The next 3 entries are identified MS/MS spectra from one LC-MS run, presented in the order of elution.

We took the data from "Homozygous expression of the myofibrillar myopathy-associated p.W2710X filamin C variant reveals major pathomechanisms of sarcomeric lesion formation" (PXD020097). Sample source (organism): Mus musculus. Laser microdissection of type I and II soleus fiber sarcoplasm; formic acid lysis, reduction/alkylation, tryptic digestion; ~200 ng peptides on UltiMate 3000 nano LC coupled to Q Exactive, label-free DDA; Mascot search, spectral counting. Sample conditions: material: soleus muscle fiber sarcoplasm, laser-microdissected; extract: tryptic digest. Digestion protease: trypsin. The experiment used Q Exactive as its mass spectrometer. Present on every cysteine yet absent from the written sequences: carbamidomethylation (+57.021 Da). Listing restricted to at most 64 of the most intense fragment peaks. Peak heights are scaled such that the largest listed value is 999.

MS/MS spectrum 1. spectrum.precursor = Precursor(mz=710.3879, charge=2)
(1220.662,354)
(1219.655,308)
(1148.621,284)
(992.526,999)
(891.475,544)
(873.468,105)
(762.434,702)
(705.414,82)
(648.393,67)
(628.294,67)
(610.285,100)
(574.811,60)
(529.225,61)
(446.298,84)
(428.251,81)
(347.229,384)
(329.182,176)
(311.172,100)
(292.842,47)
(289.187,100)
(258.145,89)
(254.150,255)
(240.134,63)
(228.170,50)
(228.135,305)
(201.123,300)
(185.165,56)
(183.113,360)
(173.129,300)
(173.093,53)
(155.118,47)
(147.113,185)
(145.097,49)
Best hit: VTAK[Formyl]TEGGTTVTVK - 0.90
Calculated monoisotopic mass: 1418.7617 Da; Stretches of unproven order: V1-T2, T12-V13
Fragment ions: 147.113: y1, 347.229: y3, 446.298: y4, 648.393: y6, 705.414: y7, 762.434: y8, 891.475: y9, 992.526: y10, 1148.621: y11, 574.811: y11^2, 1219.655: y12, 201.123: b2, 428.251: b4, 228.170: y2-H2O, 873.468: y9-H2O, 183.113: b2-H2O, 254.150: b3-H2O, 173.129: a2, 145.097: int. TA-CO, 173.093: int. TA, 228.135: int. AK[Formyl], 240.134: int. K[Formyl]T-H2O, 258.145: int. K[Formyl]T, 311.172: int. TAK[Formyl]-H2O, 329.182: int. TAK[Formyl], 1220.662: y12 M+1

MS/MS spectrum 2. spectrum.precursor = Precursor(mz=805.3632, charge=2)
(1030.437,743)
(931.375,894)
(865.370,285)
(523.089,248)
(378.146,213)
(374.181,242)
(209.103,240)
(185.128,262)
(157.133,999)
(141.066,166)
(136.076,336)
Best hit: AIMTYVSCFYHAF - 0.90
Calculated monoisotopic mass: 1608.7105 Da; Termini: one end was not made by the enzyme; Stretches of unproven order: A1-I2, M3-Y5, S7-Y10, H11-F13
Fragment ions: 374.181: y3, 931.375: y7, 1030.437: y8, 185.128: b2, 157.133: a2, 209.103: int. HA, 136.076: imm. Y

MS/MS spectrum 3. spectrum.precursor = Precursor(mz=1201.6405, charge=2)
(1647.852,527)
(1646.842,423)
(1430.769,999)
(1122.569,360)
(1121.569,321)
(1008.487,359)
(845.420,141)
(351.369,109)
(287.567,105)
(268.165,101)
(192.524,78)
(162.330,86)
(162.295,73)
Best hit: FDLGPLLSEPLVLYNQNLSNR - 0.90
Calculated monoisotopic mass: 2401.2642 Da; Stretches of unproven order: F1-L7, S8-E9, P10-V12, N15-R21
Fragment ions: 845.420: y7, 1008.487: y8, 1121.569: y9, 1430.769: y12, 1646.842: y14, 268.165: int. LGP, 1122.569: y9 M+1, 1647.852: y14 M+1